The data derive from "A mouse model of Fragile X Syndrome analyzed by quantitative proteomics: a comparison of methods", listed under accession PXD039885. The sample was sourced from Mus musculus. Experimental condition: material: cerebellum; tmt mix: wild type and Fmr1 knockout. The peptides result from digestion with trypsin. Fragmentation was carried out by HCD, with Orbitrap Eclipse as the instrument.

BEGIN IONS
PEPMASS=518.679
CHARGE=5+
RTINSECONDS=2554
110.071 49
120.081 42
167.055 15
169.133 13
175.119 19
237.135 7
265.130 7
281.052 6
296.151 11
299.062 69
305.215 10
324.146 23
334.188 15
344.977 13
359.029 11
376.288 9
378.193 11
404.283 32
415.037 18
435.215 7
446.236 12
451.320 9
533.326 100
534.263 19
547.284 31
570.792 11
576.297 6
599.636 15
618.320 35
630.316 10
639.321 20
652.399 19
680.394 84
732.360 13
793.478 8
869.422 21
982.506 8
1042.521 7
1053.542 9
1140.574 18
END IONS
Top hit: [TMTpro]-VEFLPVHWHSALGGHATGVDR
Confidence in the match: confident
PTMs: a TMTpro tag on the N-terminus | Intensity explained: 79% | Backbone bonds with an ion: 16 of 20 | Protein: SEC23-interacting protein (Sec23ip, Q6NZC7) | Observed mass: 2588.359 Da | Stretches of unproven order: P5-V6, G18-D20
Peaks accounted for: y1 (175.119) | y4 (446.236) | y5 (547.284) | y6 (618.320) | y7++ (378.193) | y9 (869.422) | y9++ (435.215) | y10 (982.506) | y11 (1053.542) | y12 (1140.574) | y12++ (570.792) | y13++ (639.321) | y14++ (732.360) | y15+++ (534.263) | y17+++ (599.636) | b1 (404.283) | b2 (533.326) | b3 (680.394) | b4 (793.478) | y13-H2O++ (630.316) | a1 (376.288) | a3 (652.399) | VH internal (237.135) | HW-CO internal (296.151) | HW internal (324.146) | PVH internal (334.188) | immonium H (110.071) | immonium F (120.081) | intact tag (305.215)